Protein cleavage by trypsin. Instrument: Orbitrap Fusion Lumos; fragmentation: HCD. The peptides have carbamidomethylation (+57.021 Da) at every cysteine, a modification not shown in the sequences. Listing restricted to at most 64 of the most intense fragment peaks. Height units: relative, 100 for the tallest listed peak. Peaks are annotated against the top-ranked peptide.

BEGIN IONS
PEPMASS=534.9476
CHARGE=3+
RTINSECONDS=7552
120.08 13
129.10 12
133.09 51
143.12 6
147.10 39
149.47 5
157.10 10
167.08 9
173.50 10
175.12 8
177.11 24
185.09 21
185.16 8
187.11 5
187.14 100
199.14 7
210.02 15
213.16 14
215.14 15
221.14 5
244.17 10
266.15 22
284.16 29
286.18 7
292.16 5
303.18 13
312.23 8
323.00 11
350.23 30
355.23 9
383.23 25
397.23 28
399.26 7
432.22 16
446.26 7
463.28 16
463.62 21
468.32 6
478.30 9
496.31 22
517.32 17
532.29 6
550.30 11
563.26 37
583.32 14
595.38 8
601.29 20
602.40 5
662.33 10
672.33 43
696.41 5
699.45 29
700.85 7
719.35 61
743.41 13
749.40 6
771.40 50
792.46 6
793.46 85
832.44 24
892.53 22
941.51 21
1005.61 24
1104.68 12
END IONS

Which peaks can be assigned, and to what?
y7 (719.35), b7 (771.40), b6 (672.33), y5 (563.26), y8 (832.44), b9 (941.51), b5 (601.29), y4 (432.22), a7 (743.41), y3 (303.18), y6 (662.33), y1 (175.12)

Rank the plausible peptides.
TRDLDAVLGVMEGAR
ID confidence: 99%
Also possible: none
Likely co-fragmented peptide: TLPSVVLVPLHTTPK [z=3] - b2 (215.14), y2 (244.17), y4 (446.26), y5 (583.32), y7 (793.46), y8 (892.53), y9 (1005.61), y10 (1104.68)